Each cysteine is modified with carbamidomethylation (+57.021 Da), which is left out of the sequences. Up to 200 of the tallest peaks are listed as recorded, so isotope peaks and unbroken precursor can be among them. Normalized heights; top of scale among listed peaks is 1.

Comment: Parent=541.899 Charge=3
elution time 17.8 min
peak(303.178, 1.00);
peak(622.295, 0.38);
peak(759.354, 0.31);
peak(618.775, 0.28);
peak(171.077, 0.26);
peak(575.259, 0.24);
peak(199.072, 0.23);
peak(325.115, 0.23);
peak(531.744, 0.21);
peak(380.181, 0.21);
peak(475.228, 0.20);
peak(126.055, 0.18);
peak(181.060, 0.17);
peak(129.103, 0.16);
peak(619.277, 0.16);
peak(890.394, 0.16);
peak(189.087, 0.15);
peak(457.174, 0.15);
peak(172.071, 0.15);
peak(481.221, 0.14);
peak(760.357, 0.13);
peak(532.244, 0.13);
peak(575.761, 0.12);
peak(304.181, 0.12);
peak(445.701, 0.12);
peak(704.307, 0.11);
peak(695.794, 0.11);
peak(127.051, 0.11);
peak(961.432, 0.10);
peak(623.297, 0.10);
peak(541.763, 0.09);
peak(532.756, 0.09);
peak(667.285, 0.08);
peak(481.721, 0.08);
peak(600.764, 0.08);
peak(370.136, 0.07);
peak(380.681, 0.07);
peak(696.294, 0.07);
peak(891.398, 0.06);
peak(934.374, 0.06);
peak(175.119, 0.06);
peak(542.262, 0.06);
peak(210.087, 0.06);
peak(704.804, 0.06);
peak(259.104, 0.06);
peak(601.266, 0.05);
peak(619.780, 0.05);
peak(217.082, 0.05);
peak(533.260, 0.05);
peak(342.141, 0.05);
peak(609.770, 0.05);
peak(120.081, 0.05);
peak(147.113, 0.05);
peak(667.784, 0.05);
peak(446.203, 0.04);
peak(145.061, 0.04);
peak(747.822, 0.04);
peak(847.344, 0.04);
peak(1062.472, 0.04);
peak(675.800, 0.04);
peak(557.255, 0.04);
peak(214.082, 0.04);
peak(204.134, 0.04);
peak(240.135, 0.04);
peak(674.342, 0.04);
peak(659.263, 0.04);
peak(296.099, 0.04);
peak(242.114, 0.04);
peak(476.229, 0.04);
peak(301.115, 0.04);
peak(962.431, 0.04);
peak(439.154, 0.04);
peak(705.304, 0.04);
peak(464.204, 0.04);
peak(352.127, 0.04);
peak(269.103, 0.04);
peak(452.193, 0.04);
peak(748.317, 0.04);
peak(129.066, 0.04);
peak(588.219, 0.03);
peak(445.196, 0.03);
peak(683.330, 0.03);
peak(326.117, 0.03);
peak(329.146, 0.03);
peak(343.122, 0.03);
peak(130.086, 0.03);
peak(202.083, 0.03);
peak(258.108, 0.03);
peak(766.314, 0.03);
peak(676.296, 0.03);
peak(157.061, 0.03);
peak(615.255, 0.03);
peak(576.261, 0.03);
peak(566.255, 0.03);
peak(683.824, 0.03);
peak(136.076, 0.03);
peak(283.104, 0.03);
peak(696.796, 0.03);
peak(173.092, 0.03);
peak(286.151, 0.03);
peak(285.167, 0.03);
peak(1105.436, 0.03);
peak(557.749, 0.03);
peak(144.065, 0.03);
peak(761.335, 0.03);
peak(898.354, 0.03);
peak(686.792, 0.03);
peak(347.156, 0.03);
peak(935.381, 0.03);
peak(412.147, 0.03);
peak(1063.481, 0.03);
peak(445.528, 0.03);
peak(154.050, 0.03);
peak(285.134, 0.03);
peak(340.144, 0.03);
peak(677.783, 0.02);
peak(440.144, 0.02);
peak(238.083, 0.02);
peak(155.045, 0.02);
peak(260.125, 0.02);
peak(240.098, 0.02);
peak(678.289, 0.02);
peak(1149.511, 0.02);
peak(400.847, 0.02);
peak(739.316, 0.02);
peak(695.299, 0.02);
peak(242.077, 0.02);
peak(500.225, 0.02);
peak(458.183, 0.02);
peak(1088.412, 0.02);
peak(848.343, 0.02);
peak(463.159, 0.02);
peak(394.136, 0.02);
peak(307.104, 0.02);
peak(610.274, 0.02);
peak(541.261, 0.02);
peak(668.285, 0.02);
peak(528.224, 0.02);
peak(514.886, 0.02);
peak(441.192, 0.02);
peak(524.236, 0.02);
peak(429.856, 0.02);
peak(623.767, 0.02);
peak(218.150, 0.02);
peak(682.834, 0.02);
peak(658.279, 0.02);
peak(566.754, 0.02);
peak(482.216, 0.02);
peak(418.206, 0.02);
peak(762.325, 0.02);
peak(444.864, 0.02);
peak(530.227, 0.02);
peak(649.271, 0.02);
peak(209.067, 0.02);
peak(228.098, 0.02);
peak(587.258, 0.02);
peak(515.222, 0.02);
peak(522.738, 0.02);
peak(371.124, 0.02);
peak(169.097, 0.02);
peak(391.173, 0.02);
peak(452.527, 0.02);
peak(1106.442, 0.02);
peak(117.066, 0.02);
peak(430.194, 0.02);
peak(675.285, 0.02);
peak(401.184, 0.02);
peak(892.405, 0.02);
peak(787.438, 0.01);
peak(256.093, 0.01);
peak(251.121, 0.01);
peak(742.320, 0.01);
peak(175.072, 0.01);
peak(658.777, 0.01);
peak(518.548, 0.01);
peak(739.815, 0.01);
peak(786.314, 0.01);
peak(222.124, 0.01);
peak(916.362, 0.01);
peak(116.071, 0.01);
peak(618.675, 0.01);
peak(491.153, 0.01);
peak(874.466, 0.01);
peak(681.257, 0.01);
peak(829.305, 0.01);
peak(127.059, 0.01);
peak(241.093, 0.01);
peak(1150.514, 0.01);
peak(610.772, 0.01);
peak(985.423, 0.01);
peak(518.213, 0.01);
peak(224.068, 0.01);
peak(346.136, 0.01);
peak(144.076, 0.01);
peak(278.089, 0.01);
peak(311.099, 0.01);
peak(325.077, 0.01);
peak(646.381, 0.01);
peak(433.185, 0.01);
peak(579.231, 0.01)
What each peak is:
ion	m/z
int. SG-CO	117.066
Imm-F	120.081
int. SG-H2O	127.051
int. GN-CO	144.076
int. SG	145.061
int. SS-H2O	157.061
int. GN	172.071
int. TA	173.092
int. SS	175.072
y1	175.119
a2	189.087
b2-H2O	199.072
int. NS	202.083
b2	217.082
int. SGN-H2O	241.093
int. STA-H2O	242.114
b3-H2O	256.093
int. SGN	259.104
int. STA	260.125
int. MH	269.103
int. HF	285.134
y2-H2O	285.167
y2-NH3	286.151
int. GDQ	301.115
y2	303.178
y2 isotope	304.181
int. AMH	340.144
int. SGNS	346.136
int. SSTA	347.156
b4-H2O	370.136
b4-NH3	371.124
y6(2+)	380.181
y6(2+) isotope	380.681
y3	418.206
int. TAMH	441.192
y7(2+)	445.701
y7(2+) isotope	446.203
y4	475.228
y4 isotope	476.229
y8(2+)	481.221
y8(2+) isotope	481.721
y8(2+) 2nd isotope	482.216
y9-H2O(2+)	522.738
y9(2+)	531.744
y9(2+) isotope	532.244
y10-H2O(2+)	566.255
y10-H2O(2+) isotope	566.754
y10(2+)	575.259
y10(2+) isotope	575.761
y10(2+) 2nd isotope	576.261
y11-H2O(2+)	609.770
y11-H2O(2+) isotope	610.274
y11-H2O(2+) 2nd isotope	610.772
y11(2+)	618.775
y11(2+) isotope	619.277
y11(2+) 2nd isotope	619.780
y5	622.295
y5 isotope	623.297
y12-NH3(2+)	667.285
y12-NH3(2+) isotope	667.784
y12-NH3(2+) 2nd isotope	668.285
y12(2+)	675.800
y12(2+) isotope	676.296
y13-H2O(2+)	695.299
y13-NH3(2+)	695.794
y13-NH3(2+) isotope	696.294
y13-NH3(2+) 2nd isotope	696.796
y13(2+)	704.307
y13(2+) isotope	704.804
y13(2+) 2nd isotope	705.304
y14-NH3(2+)	739.316
y14-NH3(2+) isotope	739.815
y14(2+)	747.822
y14(2+) isotope	748.317
y6	759.354
y6 isotope	760.357
y7	890.394
y7 isotope	891.398
y7 2nd isotope	892.405
y8	961.432
y8 isotope	962.431
y9	1062.472
y9 isotope	1063.481
y10	1149.511
y10 isotope	1150.514
Putative IDs: {"ESGNSSTAMHFGDQR": "99%"}
PTMs: none
Calculated mass: 1622.6743 Da
Cleavages seen: 14 of 14
From protein: Autotransporter domain-containing protein (GPY51_04790, A0A6L9JJC8)
Location: 532-546
Precursor neutral mass: 1622.675 Da

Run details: The sample comes from Photorhabdus laumondii. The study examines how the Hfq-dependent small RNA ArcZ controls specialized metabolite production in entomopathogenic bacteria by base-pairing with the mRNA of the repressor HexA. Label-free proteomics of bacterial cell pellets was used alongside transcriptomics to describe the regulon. The enzyme used for digestion was trypsin. Instrument used: Q Exactive.